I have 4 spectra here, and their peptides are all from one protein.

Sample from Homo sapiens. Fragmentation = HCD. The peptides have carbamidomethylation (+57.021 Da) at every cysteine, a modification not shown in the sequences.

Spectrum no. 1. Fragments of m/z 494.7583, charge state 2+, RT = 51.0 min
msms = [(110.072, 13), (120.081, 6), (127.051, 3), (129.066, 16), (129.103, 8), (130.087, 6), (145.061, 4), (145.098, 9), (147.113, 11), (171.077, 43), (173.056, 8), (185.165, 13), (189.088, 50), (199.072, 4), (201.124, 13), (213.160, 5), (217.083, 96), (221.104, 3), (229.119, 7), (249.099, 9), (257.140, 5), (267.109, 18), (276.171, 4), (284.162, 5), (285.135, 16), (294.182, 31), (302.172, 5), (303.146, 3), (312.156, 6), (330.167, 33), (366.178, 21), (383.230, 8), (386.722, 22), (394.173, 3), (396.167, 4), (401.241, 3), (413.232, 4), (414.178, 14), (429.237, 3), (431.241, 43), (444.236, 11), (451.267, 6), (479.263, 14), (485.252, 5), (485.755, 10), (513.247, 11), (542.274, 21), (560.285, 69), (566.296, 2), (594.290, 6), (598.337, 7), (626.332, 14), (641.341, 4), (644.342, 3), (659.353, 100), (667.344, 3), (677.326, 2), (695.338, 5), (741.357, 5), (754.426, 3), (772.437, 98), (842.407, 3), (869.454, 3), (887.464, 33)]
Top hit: TDLVEHFK (very strong)
Matched peaks: 147.113 [y1]; 294.182 [y2]; 431.241 [y3]; 560.285 [y4]; 659.353 [y5]; 772.437 [y6]; 386.722 [y6++]; 887.464 [y7]; 444.236 [y7++]; 217.083 [b2]; 330.167 [b3]; 429.237 [b4]; 695.338 [b6]; 842.407 [b7]; 129.103 [y1-H2O]; 130.087 [y1-NH3]; 276.171 [y2-H2O]; 413.232 [y3-H2O]; 542.274 [y4-H2O]; 641.341 [y5-H2O]; 754.426 [y6-H2O]; 869.454 [y7-H2O]; 199.072 [b2-H2O]; 312.156 [b3-H2O]; 677.326 [b6-H2O]; 189.088 [a2]; 302.172 [a3]; 401.241 [a4]; 667.344 [a6]; 485.755 [parent-H2O++]; 185.165 [int. LV-CO]; 201.124 [int. DL-CO]; 213.160 [int. LV]; 229.119 [int. DL]; 249.099 [int. EH-H2O]; 257.140 [int. HF-CO]; 267.109 [int. EH]; 285.135 [int. HF]; 366.178 [int. VEH]; 396.167 [int. EHF-H2O]; 414.178 [int. EHF]; 479.263 [int. LVEH]; 513.247 [int. VEHF]; 110.072 [immonium H]; 120.081 [immonium F]

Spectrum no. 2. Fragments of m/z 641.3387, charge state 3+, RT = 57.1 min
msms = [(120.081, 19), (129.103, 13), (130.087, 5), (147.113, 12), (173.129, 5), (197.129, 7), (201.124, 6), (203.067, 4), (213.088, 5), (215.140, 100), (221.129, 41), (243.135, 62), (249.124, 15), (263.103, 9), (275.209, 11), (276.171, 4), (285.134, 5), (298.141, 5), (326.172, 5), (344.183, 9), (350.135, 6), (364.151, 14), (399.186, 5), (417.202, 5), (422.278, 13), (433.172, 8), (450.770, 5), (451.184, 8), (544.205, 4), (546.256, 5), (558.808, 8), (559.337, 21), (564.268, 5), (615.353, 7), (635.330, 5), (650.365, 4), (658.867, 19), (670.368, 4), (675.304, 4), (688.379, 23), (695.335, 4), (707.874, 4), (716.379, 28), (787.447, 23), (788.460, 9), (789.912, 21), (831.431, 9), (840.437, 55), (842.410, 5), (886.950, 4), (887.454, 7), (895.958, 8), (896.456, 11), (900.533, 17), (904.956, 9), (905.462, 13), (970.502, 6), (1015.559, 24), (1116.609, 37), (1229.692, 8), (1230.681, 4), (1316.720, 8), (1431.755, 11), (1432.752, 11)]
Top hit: LETFDSLTDLVEHFKK (very strong)
Matched peaks: 147.113 [y1]; 275.209 [y2]; 422.278 [y3]; 559.337 [y4]; 688.379 [y5]; 787.447 [y6]; 900.533 [y7]; 450.770 [y7++]; 1015.559 [y8]; 1116.609 [y9]; 558.808 [y9++]; 1229.692 [y10]; 615.353 [y10++]; 1316.720 [y11]; 658.867 [y11++]; 1431.755 [y12]; 716.379 [y12++]; 789.912 [y13++]; 840.437 [y14++]; 904.956 [y15++]; 243.135 [b2]; 344.183 [b3]; 129.103 [y1-H2O]; 130.087 [y1-NH3]; 670.368 [y5-H2O]; 831.431 [y14-H2O++]; 895.958 [y15-H2O++]; 326.172 [b3-H2O]; 675.304 [b6-H2O]; 215.140 [a2]; 635.330 [parent-H2O+++]; 173.129 [int. SL-CO]; 201.124 [int. SL]; 203.067 [int. DS]; 221.129 [int. TF-CO]; 249.124 [int. TF]; 263.103 [int. FD]; 276.171 [int. FK]; 285.134 [int. HF]; 350.135 [int. FDS]; 364.151 [int. TFD]; 417.202 [int. DSLT]; 451.184 [int. TFDS]; 120.081 [immonium F]; 896.456 [y15-H2O++ M+1]; 905.462 [y15++ M+1]; 1432.752 [y12 M+1]

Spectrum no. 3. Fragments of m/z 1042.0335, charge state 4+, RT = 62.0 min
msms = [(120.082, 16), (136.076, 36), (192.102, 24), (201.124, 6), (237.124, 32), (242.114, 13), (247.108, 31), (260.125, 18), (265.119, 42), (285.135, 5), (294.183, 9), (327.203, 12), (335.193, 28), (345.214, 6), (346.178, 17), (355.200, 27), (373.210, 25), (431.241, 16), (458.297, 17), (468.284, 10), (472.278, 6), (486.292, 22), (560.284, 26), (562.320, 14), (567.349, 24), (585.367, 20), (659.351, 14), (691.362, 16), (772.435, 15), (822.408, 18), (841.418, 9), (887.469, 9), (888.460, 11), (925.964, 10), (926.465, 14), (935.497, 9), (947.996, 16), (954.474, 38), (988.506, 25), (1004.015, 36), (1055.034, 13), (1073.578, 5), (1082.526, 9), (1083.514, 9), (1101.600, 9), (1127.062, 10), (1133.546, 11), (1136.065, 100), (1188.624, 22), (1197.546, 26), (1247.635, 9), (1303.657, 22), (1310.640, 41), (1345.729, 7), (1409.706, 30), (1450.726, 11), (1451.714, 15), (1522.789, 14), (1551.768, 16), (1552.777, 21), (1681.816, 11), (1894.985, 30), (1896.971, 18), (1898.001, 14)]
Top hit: GSPLRVTHIKVM[Oxidation]CEGGRYTVGGLETFDSLTDLVEHFK (very strong)
Matched peaks: 294.183 [y2]; 431.241 [y3]; 560.284 [y4]; 659.351 [y5]; 772.435 [y6]; 887.469 [y7]; 988.506 [y8]; 1101.600 [y9]; 1188.624 [y10]; 1303.657 [y11]; 1450.726 [y12]; 1551.768 [y13]; 925.964 [y16++]; 954.474 [y17++]; 1004.015 [y18++]; 1136.065 [y20++]; 242.114 [b3]; 355.200 [b4]; 841.418 [b15++]; 1894.985 [b17]; 947.996 [b17++]; 888.460 [y15-H2O++]; 1127.062 [y20-H2O++]; 1896.971 [y33-H2O++]; 472.278 [b9-H2O++]; 327.203 [a4]; 201.124 [int. VT]; 237.124 [int. YT-CO]; 247.108 [int. YT-H2O]; 265.119 [int. YT]; 285.135 [int. HF]; 120.082 [immonium F]; 136.076 [immonium Y]; 926.465 [y16++ M+1]; 1552.777 [y13 M+1]

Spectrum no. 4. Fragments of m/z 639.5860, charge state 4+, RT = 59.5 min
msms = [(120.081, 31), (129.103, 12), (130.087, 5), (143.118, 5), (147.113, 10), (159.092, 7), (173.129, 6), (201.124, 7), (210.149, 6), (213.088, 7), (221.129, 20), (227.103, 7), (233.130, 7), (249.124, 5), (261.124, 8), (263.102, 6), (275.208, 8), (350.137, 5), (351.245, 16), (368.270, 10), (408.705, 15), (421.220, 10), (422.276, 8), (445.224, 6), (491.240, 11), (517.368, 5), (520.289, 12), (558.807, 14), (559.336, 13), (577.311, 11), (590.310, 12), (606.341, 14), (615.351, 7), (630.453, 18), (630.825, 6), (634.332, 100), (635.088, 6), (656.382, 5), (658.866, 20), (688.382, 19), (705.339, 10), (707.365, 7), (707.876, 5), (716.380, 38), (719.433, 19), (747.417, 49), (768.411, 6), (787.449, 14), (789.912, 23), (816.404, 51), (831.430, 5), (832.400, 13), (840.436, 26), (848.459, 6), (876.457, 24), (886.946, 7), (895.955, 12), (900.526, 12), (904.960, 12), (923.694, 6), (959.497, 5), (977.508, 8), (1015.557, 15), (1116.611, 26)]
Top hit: RYTVGGLETFDSLTDLVEHFKK (very strong)
Matched peaks: 147.113 [y1]; 275.208 [y2]; 422.276 [y3]; 559.336 [y4]; 688.382 [y5]; 787.449 [y6]; 900.526 [y7]; 1015.557 [y8]; 1116.611 [y9]; 558.807 [y9++]; 615.351 [y10++]; 658.866 [y11++]; 716.380 [y12++]; 789.912 [y13++]; 840.436 [y14++]; 904.960 [y15++]; 421.220 [b3]; 520.289 [b4]; 577.311 [b5]; 634.332 [b6]; 747.417 [b7]; 876.457 [b8]; 977.508 [b9]; 129.103 [y1-H2O]; 130.087 [y1-NH3]; 606.341 [y10-H2O++]; 831.430 [y14-H2O++]; 895.955 [y15-H2O++]; 959.497 [b9-H2O]; 848.459 [a8]; 635.088 [parent-H2O++++]; 173.129 [int. TV-CO]; 201.124 [int. TV]; 221.129 [int. TF-CO]; 249.124 [int. TF]; 263.102 [int. FD]; 350.137 [int. FDS]; 120.081 [immonium F]

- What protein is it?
  Tyrosine-protein phosphatase non-receptor type 6 (PTPN6, P29350).

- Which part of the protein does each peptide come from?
  GSPLRVTHIKVMCEGGRYTVGGLETFDSLTDLVEHFK (159-195), RYTVGGLETFDSLTDLVEHFKK (175-196), LETFDSLTDLVEHFKK (181-196), TDLVEHFK (188-195).

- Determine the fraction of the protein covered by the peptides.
  6%, that is 38 of 595 residues.